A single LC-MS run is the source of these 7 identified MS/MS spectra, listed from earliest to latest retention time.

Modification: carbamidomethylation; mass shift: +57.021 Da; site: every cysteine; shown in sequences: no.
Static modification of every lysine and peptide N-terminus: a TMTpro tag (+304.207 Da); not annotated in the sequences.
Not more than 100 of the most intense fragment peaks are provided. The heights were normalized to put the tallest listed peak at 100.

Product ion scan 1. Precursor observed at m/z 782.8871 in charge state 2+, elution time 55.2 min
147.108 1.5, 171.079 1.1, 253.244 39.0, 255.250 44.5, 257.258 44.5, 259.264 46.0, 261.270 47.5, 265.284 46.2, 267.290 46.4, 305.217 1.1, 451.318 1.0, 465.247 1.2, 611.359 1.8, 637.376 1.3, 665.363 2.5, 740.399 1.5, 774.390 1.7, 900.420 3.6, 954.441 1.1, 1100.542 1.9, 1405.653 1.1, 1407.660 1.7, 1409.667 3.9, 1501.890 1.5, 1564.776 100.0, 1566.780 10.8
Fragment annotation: 451.32 = y1 +K | 611.36 = y2 +C | 740.40 = y3 +E | 900.42 = y4 +C | 1100.54 = y6 +TV | 465.25 = b1 +C | 665.36 = b3 +TV | 954.44 = b5 +CE | 637.38 = a3 | 774.39 = prec-NH3++ | 1564.78 = prec | 305.22 = intact tag
Rank 1: CTVCECK
Match confidence: 90%

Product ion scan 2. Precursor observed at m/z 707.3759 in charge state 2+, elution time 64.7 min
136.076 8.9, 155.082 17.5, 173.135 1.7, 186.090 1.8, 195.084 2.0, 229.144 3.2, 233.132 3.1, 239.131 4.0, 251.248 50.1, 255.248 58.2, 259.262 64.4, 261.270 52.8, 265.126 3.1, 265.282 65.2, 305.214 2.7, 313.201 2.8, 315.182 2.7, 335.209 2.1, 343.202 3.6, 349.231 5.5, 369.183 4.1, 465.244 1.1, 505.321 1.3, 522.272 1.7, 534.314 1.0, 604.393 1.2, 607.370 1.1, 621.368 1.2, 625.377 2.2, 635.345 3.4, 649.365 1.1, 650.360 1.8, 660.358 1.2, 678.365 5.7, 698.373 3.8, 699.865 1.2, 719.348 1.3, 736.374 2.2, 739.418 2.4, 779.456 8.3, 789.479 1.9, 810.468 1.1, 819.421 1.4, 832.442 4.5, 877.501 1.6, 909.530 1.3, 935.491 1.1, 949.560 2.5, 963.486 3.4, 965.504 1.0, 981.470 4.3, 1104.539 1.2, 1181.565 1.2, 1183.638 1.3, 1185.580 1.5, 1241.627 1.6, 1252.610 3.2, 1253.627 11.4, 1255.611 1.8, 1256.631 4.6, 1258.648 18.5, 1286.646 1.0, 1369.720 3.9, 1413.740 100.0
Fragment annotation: 736.37 = y6 | 981.47 = y9 +TGS | 534.31 = b2 +QT | 678.37 = b4 +GS | 832.44 = b6 +PG | 963.49 = b7 +M | 719.35 = y6-NH3 | 660.36 = b4-H2O | 698.37 = prec-H2O++ | 1413.74 = prec | 136.08 = imm Y
Rank 1: QTGSPGMIYR
Match confidence: 90%

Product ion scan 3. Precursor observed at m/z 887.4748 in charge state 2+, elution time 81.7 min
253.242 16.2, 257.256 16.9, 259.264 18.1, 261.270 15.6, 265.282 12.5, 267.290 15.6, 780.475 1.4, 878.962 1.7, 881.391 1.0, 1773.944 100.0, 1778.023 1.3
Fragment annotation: 780.48 = y4 | 881.39 = b4 | 878.96 = prec-NH3++ | 1773.94 = prec
Rank 1: CQQCISELK
Match confidence: 90%

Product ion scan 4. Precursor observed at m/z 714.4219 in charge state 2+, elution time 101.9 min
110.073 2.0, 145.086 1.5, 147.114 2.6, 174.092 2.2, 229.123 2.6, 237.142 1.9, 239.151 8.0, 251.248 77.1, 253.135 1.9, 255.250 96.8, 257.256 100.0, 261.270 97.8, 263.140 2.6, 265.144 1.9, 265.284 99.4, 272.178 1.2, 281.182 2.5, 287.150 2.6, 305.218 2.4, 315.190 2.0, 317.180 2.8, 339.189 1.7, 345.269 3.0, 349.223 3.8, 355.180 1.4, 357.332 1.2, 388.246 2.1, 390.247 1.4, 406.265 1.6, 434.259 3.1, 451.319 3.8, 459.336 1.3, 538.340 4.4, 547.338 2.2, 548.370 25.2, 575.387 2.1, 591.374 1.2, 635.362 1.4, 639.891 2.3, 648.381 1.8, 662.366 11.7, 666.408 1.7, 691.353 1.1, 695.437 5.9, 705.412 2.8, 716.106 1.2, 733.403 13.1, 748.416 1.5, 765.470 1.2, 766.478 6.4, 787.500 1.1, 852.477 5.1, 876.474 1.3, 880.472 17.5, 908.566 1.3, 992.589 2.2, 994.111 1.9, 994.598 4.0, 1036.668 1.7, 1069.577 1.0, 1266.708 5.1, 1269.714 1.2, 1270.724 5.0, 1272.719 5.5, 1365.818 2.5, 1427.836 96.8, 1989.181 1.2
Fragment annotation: 451.32 = y1 +K | 548.37 = y2 +P | 695.44 = y3 +F | 766.48 = y4 +A | 994.60 = y6 +LD | 434.26 = b1 +E | 547.34 = b2 +L | 662.37 = b3 +D | 733.40 = b4 +A | 880.47 = b5 +F | 406.27 = a1 | 852.48 = a5 | 705.41 = prec-H2O++ | 1427.84 = prec
Rank 1: ELDAFPK
Match confidence: 90%

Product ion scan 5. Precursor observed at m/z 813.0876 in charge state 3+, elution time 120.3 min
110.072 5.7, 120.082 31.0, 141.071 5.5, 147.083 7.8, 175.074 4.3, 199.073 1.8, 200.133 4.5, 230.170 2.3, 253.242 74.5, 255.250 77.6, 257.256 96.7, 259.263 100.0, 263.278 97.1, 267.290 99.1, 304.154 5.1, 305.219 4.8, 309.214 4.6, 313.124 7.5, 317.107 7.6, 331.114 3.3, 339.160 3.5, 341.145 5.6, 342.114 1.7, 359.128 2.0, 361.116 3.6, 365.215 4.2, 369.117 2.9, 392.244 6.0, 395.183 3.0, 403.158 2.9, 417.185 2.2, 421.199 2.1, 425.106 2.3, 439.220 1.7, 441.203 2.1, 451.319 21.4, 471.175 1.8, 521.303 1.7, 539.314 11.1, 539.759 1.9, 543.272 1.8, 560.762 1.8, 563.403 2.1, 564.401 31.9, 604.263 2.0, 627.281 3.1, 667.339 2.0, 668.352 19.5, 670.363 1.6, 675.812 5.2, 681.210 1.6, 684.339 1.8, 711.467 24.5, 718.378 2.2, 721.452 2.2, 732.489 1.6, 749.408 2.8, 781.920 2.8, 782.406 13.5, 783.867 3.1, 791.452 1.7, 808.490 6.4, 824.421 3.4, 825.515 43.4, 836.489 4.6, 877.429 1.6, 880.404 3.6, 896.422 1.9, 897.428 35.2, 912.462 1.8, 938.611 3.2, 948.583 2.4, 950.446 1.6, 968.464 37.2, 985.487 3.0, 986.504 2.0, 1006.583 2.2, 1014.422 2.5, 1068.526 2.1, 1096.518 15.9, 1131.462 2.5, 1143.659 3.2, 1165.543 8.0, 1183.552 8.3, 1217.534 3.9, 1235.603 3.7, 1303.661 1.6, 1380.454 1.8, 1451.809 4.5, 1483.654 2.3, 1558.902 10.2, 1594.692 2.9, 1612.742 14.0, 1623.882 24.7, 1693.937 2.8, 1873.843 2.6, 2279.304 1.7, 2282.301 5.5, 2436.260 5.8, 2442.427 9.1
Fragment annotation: 451.32 = y1 +K | 564.40 = y2 +L | 711.47 = y3 +F | 825.52 = y4 +N | 938.61 = y5 +I | 392.24 = b1 +S | 539.31 = b2 +F | 668.35 = b3 +E | 782.41 = b4 +N | 897.43 = b5 +D | 968.46 = b6 +A | 1096.52 = b7 +Q | 1183.55 = b8 +S | 1612.74 = b12 | 1873.84 = b14 +NF | 808.49 = y4-NH3 | 521.30 = b2-H2O | 880.40 = b5-NH3 | 950.45 = b6-H2O | 1165.54 = b8-H2O | 1068.53 = a7 | 317.11 = int. SDN | 120.08 = imm F
Rank 1: SFENDAQSSDNINFLK
Match confidence: 99%

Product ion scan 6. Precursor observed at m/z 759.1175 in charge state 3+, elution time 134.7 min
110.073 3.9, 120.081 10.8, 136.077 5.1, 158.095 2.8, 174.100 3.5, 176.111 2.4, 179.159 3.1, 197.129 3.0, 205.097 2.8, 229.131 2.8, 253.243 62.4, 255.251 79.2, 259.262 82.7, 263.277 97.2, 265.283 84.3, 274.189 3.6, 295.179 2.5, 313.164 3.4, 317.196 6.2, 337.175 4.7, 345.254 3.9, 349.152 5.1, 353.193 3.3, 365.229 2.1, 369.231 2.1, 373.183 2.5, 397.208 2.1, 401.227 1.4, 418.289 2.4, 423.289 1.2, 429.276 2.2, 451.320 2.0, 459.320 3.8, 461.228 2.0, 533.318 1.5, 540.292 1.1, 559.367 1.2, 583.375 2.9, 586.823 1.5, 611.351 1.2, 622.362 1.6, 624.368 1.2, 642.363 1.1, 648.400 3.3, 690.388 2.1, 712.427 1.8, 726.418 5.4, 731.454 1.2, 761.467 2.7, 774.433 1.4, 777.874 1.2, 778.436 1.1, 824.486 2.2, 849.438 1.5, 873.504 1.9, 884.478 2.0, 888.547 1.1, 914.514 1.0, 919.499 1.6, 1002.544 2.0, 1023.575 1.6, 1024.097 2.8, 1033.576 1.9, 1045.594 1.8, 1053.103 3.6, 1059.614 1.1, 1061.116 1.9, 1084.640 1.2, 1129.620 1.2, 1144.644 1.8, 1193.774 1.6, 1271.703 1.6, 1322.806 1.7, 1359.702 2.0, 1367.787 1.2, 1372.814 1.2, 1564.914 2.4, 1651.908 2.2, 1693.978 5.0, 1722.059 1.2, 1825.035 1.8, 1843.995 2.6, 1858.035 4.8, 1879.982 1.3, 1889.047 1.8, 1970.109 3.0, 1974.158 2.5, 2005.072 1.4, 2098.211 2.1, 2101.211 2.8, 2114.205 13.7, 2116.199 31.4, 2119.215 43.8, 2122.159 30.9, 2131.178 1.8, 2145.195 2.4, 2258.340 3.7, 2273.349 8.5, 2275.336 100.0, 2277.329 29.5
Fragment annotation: 451.32 = y1 +K | 824.49 = y4 +IEM | 1858.04 = y10 | 648.40 = b3 +ITE | 761.47 = b4 +L | 1193.77 = b5 +K | 1322.81 = b6 +E | 1564.91 = b8 +EI | 1693.98 = b9 +E | 1825.04 = b10 +M | 2275.34 = prec
Rank 1: ITELKEEIEMK
Match confidence: 90%

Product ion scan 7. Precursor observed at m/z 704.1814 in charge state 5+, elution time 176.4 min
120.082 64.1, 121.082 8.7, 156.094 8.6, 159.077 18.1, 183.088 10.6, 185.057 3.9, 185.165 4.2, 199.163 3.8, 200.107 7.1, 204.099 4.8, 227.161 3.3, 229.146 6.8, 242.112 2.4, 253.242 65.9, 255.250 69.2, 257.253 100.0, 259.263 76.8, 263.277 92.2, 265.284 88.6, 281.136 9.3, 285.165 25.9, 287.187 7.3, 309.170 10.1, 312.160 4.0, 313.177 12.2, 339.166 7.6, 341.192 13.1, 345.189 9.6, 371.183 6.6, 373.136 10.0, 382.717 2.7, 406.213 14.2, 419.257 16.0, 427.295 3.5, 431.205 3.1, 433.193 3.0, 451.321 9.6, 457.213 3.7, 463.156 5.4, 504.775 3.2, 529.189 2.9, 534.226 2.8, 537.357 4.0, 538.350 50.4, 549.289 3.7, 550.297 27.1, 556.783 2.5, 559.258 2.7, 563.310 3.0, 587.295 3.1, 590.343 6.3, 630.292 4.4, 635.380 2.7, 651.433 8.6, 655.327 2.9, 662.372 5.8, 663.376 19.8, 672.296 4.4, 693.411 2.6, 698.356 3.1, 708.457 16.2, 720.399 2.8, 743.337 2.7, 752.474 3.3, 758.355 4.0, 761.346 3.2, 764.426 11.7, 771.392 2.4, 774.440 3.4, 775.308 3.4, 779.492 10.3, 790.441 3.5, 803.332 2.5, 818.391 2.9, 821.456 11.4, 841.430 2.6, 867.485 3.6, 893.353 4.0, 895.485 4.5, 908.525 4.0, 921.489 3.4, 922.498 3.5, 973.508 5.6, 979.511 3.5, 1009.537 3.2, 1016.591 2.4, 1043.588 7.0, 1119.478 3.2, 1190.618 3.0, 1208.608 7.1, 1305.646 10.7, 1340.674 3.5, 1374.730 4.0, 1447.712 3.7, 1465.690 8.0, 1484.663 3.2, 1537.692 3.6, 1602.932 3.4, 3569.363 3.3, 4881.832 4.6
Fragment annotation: 451.32 = y1 +K | 538.35 = y2 +S | 651.43 = y3 +L | 550.30 = b2 +MN | 663.38 = b3 +I | 764.43 = b4 +T | 635.38 = a3 | 120.08 = imm F
Rank 1: MNITKGGLVLFSANSNSSCM(ox)ELSK
Match confidence: 90%

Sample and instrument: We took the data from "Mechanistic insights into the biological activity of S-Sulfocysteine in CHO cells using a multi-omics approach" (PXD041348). The sample was sourced from Cricetulus griseus. The study examines how S-sulfocysteine, a cysteine derivative used in feeds, is taken up and metabolized by antibody-producing CHO-K1 GS cells during a fed-batch process. Cells fed cysteine or S-sulfocysteine were sampled over culture days for metabolomics and TMT-based proteomics. These runs are high-pH fractions of one TMT-multiplexed day-10 proteome sample. Recorded for this sample: run type: fraction series; strain: CHO-K1 GS; material: cells; extract: tryptic peptides, high pH reversed-phase fraction; fraction: fraction 3. Digestion: trypsin. The peptides were measured on timsTOF Pro.